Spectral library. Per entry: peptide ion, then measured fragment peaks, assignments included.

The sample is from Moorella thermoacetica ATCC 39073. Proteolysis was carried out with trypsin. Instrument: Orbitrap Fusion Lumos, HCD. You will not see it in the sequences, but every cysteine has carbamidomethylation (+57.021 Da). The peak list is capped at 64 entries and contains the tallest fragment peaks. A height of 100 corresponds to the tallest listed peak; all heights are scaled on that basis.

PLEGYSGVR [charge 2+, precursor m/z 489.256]
129.103 3 | 130.087 2 | 136.076 10 [immonium Y] | 143.118 1 |
147.113 2 | 157.133 2 | 158.092 2 [y1-NH3] | 159.076 1 |
159.092 1 | 165.054 1 | 171.113 2 | 175.120 7 [y1] |
178.086 3 | 178.248 2 | 182.081 10 | 183.114 1 |
183.149 12 [a2] | 185.092 1 | 185.129 2 | 187.145 1 |
193.097 9 | 197.129 1 | 199.108 1 | 201.124 2 |
211.144 4 [b2] | 215.139 4 | 221.092 3 | 223.108 100 |
229.117 1 | 239.103 25 | 243.134 2 | 244.166 1 |
247.129 2 | 251.102 19 | 263.106 16 | 272.172 3 |
308.124 8 | 336.166 2 | 365.171 1 | 373.685 1 |
386.690 2 | 402.165 2 | 412.150 3 | 418.202 1 |
418.997 2 | 424.206 3 | 448.223 2 | 471.185 2 |
505.252 5 | 533.229 2 | 563.238 1 | 581.303 1 [y5] |
606.300 8 | 638.326 8 [y6] | 696.296 4 | 707.350 5 |
749.340 3 | 767.368 16 [y7] | 795.365 2 | 808.397 3 |
847.409 3 | 865.417 8 | 866.408 2 | 880.452 9 [y8]
Probability correct: 99%

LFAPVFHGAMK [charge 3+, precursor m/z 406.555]
110.072 8 [immonium H] | 120.081 100 [immonium F] | 129.103 22 [y1-H2O] | 130.065 11 |
130.087 17 [y1-NH3] | 136.076 71 | 141.103 11 | 147.113 22 [y1] |
158.095 7 | 159.092 27 | 169.098 9 | 169.134 31 |
170.060 10 | 173.129 12 | 175.119 25 | 178.252 13 |
191.118 15 | 197.129 15 | 230.129 23 | 233.092 7 |
233.165 37 [a2] | 241.099 12 | 249.160 7 | 258.124 15 |
260.197 11 | 261.160 12 [b2] | 272.171 9 | 283.144 19 |
292.129 16 | 305.160 8 | 373.281 10 | 385.183 10 |
389.159 7 | 390.150 8 | 399.854 9 | 413.195 7 [int. FHGA] |
414.187 10 | 415.189 14 | 420.178 15 | 443.734 41 [y8++] |
469.259 13 | 470.240 8 | 470.724 10 | 479.250 7 [y9++] |
483.329 10 | 484.315 13 | 501.341 12 | 526.236 8 |
533.333 11 | 535.230 10 | 543.272 25 [y5] | 544.231 8 |
584.283 7 | 609.316 11 [int. PVFHGA] | 630.345 8 | 647.369 14 |
655.317 13 | 664.415 21 | 670.333 9 | 690.340 56 [y6] |
712.343 42 | 740.355 7 | 789.408 29 [y7] | 886.461 19 [y8]
Probability correct: 99%

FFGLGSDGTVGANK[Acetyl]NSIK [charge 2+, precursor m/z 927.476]
120.081 52 [immonium F] | 126.091 8 [immonium K(ac)-NH3] | 129.102 6 [y1-H2O] | 130.086 5 [y1-NH3] |
143.118 14 [immonium K(ac)] | 147.113 10 [y1] | 171.113 9 [int. GL] | 175.118 4 |
178.245 19 | 205.097 7 [int. FG] | 228.134 9 [int. GLG] | 240.134 4 |
242.077 4 | 260.197 7 [y2] | 267.149 69 [a2] | 273.159 4 |
285.157 11 [int. NK[Acetyl]] | 295.144 51 [b2] | 307.144 5 | 315.166 4 [int. NSI] |
318.181 5 [int. FGL] | 347.233 12 [y3] | 352.166 99 [b3] | 399.201 4 [int. NK[Acetyl]N] |
400.147 5 | 409.188 4 | 412.185 7 | 413.216 8 [int. GANK[Acetyl]] |
420.228 5 | 430.194 6 | 437.256 11 | 444.236 5 |
461.274 20 [y4] | 486.231 4 [int. NK[Acetyl]NS] | 494.277 5 | 499.218 6 |
552.235 4 | 564.286 4 | 570.252 5 | 581.306 4 |
597.273 5 | 631.379 16 [y5] | 669.321 4 | 670.348 4 |
710.359 4 | 712.358 5 | 728.391 6 [y6-NH3] | 745.423 27 [y6] |
769.844 4 | 816.466 16 [y7] | 856.459 11 [y8-NH3] | 864.384 5 [b9-H2O] |
873.479 100 [y8] | 972.549 41 [y9] | 1073.598 11 [y10] | 1113.589 4 [y11-NH3] |
1130.618 38 [y11] | 1245.641 16 [y12] | 1315.671 4 | 1332.675 17 [y13] |
1371.683 10 [y14-H2O] | 1372.677 10 [y14-NH3] | 1389.696 45 [y14] | 1559.806 10 [y16]
Probability correct: 90%

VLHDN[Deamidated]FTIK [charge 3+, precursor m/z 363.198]
110.072 40 [immonium H] | 120.081 100 [immonium F] | 129.103 36 [y1-H2O] | 130.087 41 [y1-NH3] |
136.076 12 | 147.113 52 [y1] | 158.093 12 | 166.061 13 |
167.082 10 | 175.119 91 | 178.133 9 | 178.244 16 |
183.113 23 | 183.149 10 | 187.145 21 | 195.077 18 |
201.123 34 | 209.165 8 | 213.087 19 | 221.128 15 |
223.156 13 | 230.114 12 | 231.097 8 | 234.124 19 |
235.108 8 | 237.160 8 | 241.082 13 | 249.674 26 |
251.151 44 | 253.093 20 | 260.197 22 [y2] | 263.139 19 |
267.149 9 | 271.104 7 | 288.203 11 | 297.065 9 |
305.161 16 | 306.189 9 | 317.169 15 | 322.188 95 |
361.244 16 [y3] | 366.177 11 [int. LHD] | 368.121 22 [int. HDN[Deamidated]] | 388.231 7 |
389.234 7 | 401.287 22 | 438.217 27 [y7++] | 440.287 10 |
441.290 19 | 469.256 84 | 476.262 10 | 479.709 10 |
481.205 19 [int. LHDN[Deamidated]] | 490.299 8 [y4-H2O] | 498.341 54 | 508.314 23 [y4] |
580.284 17 | 598.315 11 | 611.378 16 | 616.239 8 |
623.342 11 [y5] | 711.315 11 | 729.323 9 | 738.369 19 [y6]
Probability correct: 99%

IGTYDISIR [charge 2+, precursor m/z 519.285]
110.072 8 | 120.081 28 | 129.103 12 | 136.076 23 [immonium Y] |
143.118 22 [a2] | 147.113 11 | 149.045 17 | 159.092 44 |
167.056 11 | 169.134 11 | 170.060 25 | 171.113 29 [b2] |
175.119 26 [y1] | 178.254 16 | 183.150 15 | 187.144 41 |
191.118 8 | 197.128 9 | 201.124 8 | 204.113 8 |
211.145 9 | 215.139 28 | 237.124 17 | 244.166 23 [a3] |
245.168 26 | 263.100 11 | 281.052 11 | 288.202 10 [y2] |
298.119 10 | 299.062 85 | 315.144 11 | 317.191 20 |
332.123 17 | 344.976 15 | 349.151 13 | 359.029 13 |
367.172 9 | 375.237 18 [y3] | 381.203 9 | 395.201 18 |
415.037 21 | 431.193 9 | 453.739 31 [y8-H2O++] | 483.286 10 |
488.321 36 [y4] | 501.299 13 | 510.212 11 | 542.813 12 |
603.346 62 [y5] | 623.314 12 | 660.348 26 | 679.808 10 |
683.354 13 | 724.365 27 | 761.394 58 | 766.410 45 [y6] |
774.419 10 | 820.440 15 | 823.432 39 | 867.458 33 [y7] |
874.480 35 | 906.468 24 [y8-H2O] | 923.427 12 | 924.479 100 [y8]
Probability correct: 99%